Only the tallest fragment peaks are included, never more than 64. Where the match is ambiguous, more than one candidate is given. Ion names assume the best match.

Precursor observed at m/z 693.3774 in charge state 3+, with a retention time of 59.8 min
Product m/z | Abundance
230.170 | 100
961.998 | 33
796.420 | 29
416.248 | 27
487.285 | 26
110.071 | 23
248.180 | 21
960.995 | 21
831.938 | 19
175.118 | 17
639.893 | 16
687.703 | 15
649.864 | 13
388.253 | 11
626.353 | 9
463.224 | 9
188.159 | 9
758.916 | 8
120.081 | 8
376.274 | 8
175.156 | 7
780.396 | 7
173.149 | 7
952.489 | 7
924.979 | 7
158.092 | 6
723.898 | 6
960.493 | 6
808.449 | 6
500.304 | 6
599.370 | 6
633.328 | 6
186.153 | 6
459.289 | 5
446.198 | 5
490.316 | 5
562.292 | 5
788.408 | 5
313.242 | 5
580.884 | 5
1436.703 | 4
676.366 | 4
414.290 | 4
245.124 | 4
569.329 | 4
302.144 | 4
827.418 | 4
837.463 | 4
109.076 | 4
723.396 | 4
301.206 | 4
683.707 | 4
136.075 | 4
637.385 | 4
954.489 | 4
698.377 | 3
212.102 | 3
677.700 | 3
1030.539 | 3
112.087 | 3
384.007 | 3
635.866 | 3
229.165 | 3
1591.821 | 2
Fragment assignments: 175.118 = y(1), 463.224 = y(5), 562.292 = y(6), 633.328 = y(7), 780.396 = y(8), 569.329 = y(9) 2+, 626.353 = y(10) 2+, 1591.821 = y(13), 796.420 = y(13) 2+, 831.938 = y(14) 2+, 416.248 = b(1), 487.285 = b(2), 698.377 = b(4), 827.418 = b(5), 649.864 = b(7) 2+, 723.396 = b(8) 2+, 758.916 = b(9) 2+, 808.449 = b(10) 2+, 158.092 = y(1)-NH3, 245.124 = y(2)-NH3, 302.144 = y(3)-NH3, 446.198 = y(5)-NH3, 388.253 = a(1), 459.289 = a(2), 687.703 = precursor-NH3 3+, 212.102 = int. PN, 112.087 = imm(R-NH3), 120.081 = imm(F), 230.170 = cleaved tag, 723.898 = b(8) 2+ iso1
Sequences that fit:
1) (tmt)-WAPNENK(tmt)FAVGSGSR (confidence 0.99)
Mods: a TMT 6/10/11-plex tag on the N-terminus and a TMT 6/10/11-plex tag on K7
Error: -0.3 ppm
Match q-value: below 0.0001
Species: Mus musculus
Measured neutral mass: 2077.110 Da

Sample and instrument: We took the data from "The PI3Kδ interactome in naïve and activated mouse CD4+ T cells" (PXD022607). The sample is from Mus musculus. For digestion, trypsin was used. Spectra were acquired by HCD fragmentation; the instrument was Q Exactive Plus.